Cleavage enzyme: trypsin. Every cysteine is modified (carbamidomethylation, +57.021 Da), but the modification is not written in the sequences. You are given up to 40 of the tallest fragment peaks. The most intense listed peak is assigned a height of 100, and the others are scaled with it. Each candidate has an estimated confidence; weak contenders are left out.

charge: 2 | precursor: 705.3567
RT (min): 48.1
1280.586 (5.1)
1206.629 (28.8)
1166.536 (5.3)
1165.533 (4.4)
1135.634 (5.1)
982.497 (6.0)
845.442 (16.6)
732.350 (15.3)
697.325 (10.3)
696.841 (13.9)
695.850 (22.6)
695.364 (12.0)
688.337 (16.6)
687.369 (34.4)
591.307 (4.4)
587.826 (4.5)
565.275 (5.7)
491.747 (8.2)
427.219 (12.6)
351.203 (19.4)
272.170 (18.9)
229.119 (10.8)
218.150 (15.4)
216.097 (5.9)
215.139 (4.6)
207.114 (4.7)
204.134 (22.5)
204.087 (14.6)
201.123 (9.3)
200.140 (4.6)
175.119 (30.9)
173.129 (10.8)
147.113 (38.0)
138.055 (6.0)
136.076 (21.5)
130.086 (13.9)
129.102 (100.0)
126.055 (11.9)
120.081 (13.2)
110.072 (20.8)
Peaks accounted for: 147.113: y1, 218.150: y2, 732.350: y7, 845.442: y8, 982.497: y9, 491.747: y9(2+), 591.307: y11(2+), 229.119: b2, 565.275: b5, 129.102: y1-18, 130.086: y1-17, 200.140: y2-18, 201.123: a2, 696.841: precursor-17(2+), 110.072: immonium H
Possible peptides:
* LDAQHIVDDANAK (confidence 99%)
Molecular formula: C59H96N18O22; Theoretical neutral mass: 1408.6947 Da; Intensity explained: 45%; Residues whose order the peaks leave open: L1-D2, A3-Q4, V7-N11